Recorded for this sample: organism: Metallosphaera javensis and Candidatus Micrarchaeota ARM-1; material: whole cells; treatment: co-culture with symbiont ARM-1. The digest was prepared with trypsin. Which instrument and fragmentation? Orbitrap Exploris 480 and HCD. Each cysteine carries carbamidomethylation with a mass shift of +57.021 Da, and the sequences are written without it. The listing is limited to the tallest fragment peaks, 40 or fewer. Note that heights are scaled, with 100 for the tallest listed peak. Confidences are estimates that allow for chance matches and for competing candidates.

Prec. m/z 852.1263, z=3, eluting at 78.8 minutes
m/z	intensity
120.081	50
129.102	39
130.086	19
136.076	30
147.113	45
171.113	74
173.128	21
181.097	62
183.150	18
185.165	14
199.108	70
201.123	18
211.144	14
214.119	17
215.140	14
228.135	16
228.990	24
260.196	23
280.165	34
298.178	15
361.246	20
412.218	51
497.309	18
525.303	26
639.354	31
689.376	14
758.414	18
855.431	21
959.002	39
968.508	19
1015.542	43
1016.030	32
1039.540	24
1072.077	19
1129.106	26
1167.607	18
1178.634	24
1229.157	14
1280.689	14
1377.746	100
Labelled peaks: 120.081: immonium F; 129.102: y1-H2O; 130.086: y1-NH3; 147.113: y1; 171.113: a2; 173.128: internal TV-CO; 181.097: b2-H2O; 183.150: internal PL-CO; 199.108: b2; 201.123: internal TV; 211.144: internal PL; 214.119: internal VN; 215.140: internal IT; 228.135: internal NL; 260.196: y2; 280.165: b3-H2O; 298.178: b3; 361.246: y3; 412.218: b4; 497.309: a5; 525.303: b5; 639.354: y5; 689.376: y12++; 758.414: b14++; 855.431: y7; 959.002: y17++; 968.508: y8; 1015.542: y18++; 1039.540: y9; 1072.077: y19++; 1129.106: y20++; 1167.607: y10; 1178.634: y21++; 1229.157: y22++; 1280.689: y11; 1377.746: y12
Sequence: PTVNLLSDLSHPLQAITDFMTIK (99%)
Mods: none
Chemical formula: C115H188N28O35S
Calculated mass: 2553.3513 Da
Matched intensity: 92%
Cleavages seen: 16 of 22
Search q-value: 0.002
Precursor neutral mass: 2553.357 Da
Order not fixed by the main ion series: S7-H11, T17-D18, F19-M20